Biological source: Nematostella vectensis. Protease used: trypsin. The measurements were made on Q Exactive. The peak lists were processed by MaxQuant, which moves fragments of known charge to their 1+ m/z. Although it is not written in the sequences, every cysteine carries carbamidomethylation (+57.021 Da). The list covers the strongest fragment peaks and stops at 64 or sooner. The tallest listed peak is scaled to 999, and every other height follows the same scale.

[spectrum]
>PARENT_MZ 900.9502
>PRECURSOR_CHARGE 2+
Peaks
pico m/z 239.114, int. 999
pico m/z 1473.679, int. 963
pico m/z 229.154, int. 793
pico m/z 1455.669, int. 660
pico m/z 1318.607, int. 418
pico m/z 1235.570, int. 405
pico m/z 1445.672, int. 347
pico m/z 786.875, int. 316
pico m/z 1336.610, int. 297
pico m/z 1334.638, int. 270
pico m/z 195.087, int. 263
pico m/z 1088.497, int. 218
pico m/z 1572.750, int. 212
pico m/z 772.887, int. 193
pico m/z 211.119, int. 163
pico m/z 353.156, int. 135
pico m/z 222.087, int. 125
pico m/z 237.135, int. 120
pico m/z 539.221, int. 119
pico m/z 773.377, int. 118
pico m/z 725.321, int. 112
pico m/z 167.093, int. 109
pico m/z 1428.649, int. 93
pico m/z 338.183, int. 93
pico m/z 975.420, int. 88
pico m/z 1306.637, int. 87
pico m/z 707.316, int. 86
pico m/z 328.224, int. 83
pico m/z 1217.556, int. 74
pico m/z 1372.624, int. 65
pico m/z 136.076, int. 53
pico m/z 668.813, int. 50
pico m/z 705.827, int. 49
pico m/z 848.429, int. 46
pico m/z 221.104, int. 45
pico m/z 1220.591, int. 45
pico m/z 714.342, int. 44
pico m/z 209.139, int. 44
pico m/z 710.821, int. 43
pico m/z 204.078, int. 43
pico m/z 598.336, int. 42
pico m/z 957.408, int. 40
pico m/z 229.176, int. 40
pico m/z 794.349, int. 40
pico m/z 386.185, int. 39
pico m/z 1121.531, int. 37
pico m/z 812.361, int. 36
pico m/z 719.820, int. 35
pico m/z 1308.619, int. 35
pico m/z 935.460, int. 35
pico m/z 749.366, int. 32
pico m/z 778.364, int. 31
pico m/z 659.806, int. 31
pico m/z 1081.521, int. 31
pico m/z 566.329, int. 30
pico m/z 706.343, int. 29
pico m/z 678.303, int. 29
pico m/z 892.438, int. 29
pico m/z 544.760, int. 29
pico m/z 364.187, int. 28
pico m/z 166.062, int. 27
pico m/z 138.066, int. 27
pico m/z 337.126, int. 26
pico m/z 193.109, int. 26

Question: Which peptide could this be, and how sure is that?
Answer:
1. THNGESVSYLFTHVPL, probability 0.99

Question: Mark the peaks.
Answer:
| m/z | ion |
|---|---|
| 136.076 | Y immonium |
| 209.139 | internal-HV-CO |
| 211.119 | a2 |
| 221.104 | b2-H2O |
| 229.154 | y2 |
| 237.135 | internal-HV |
| 239.114 | b2 |
| 328.224 | y3 |
| 338.183 | internal-THV |
| 353.156 | b3 |
| 364.187 | internal-SYL |
| 386.185 | internal-FTH |
| 539.221 | b5 |
| 544.760 | b10++ |
| 566.329 | y5 |
| 659.806 | b12-H2O++ |
| 668.813 | b12++ |
| 707.316 | b7-H2O |
| 725.321 | b7 |
| 772.887 | y14-H2O++ |
| 773.377 | y14-NH3++ |
| 778.364 | b14-NH3++ |
| 786.875 | b14++ |
| 794.349 | b8-H2O |
| 812.361 | b8 |
| 892.438 | p-NH3++ |
| 957.408 | b9-H2O |
| 975.420 | b9 |
| 1088.497 | b10 |
| 1217.556 | b11-H2O |
| 1235.570 | b11 |
| 1308.619 | a12 |
| 1318.607 | b12-H2O |
| 1336.610 | b12 |
| 1445.672 | a13 |
| 1455.669 | b13-H2O |
| 1473.679 | b13 |
| 1572.750 | b14 |

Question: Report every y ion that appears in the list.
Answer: y2, y3 and y5.

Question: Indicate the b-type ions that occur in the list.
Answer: b2, b3, b5, b7, b8, b9, b10, b11, b12, b13 and b14.

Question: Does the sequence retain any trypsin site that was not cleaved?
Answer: None were missed.

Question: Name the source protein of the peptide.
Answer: ribose-phosphate diphosphokinase (NEMVEDRAFT_v1g180130, A7RNC7), residues 303 to 318.